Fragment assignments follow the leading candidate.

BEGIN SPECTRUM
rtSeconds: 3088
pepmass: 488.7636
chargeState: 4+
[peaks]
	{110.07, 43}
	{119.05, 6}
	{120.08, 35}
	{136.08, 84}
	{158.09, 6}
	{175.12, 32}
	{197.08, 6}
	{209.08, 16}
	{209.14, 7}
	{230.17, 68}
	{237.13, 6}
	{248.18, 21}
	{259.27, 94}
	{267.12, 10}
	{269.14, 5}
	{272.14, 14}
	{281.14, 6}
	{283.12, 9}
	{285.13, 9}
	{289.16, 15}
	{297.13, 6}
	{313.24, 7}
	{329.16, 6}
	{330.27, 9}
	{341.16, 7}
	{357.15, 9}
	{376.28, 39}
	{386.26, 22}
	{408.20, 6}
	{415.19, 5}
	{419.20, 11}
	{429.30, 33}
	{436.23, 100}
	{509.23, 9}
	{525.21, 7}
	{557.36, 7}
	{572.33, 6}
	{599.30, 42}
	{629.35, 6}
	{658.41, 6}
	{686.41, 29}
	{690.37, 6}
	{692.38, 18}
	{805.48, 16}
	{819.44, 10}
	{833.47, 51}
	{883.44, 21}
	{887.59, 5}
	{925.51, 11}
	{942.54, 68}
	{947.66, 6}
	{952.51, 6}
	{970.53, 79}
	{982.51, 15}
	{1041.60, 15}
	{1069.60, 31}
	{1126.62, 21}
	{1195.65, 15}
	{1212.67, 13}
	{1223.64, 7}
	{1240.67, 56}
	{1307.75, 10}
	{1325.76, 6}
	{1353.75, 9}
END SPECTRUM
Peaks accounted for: 175.12 y1 +R, 289.16 y2 +N, 436.23 y3 +F, 599.30 y4 +Y, 883.44 y7 +GNL, 982.51 y8 +V, 429.30 b2 +AK(+229.16), 557.36 b3 +Q, 686.41 b4 +E, 833.47 b5 +F, 970.53 b6 +H, 1069.60 b7 +V, 1126.62 b8 +G, 1240.67 b9 +N, 1353.75 b10 +L, 158.09 y1-NH3, 272.14 y2-NH3, 419.20 y3-NH3, 1223.64 b9-NH3, 658.41 a4, 805.48 a5, 942.54 a6, 1041.60 a7, 1212.67 a9, 1325.76 a10, 209.14 internal HV-CO, 237.13 internal HV, 285.13 internal FH, 408.20 internal HVGN, 110.07 H immonium, 120.08 F immonium, 136.08 Y immonium, 230.17 whole tag
Possible sequences:
- AK(+229.16)QEFHVGNLYFNR [confident]
Chemical formula: C87[13C]4H135N24[15N]O23
Mass error: -0.7 ppm
Intensity explained: 71%
Bond coverage: 12 of 13
Protein match: 1-pyrroline-5-carboxylate dehydrogenase 2 (putC, P94391)
Protein's organism: Bacillus subtilis
Observed mass: 1951.025 Da
Order taken from the database: A1-K2

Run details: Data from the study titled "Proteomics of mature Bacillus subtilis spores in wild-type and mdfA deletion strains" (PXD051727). The biological source of the sample is Bacillus subtilis PY79. Recorded for this sample: strain: PY79; material: mature spores; extract: high pH reversed-phase peptide fraction; fraction: 5. The proteins had been digested by trypsin. The experiment used Orbitrap Fusion as its mass spectrometer.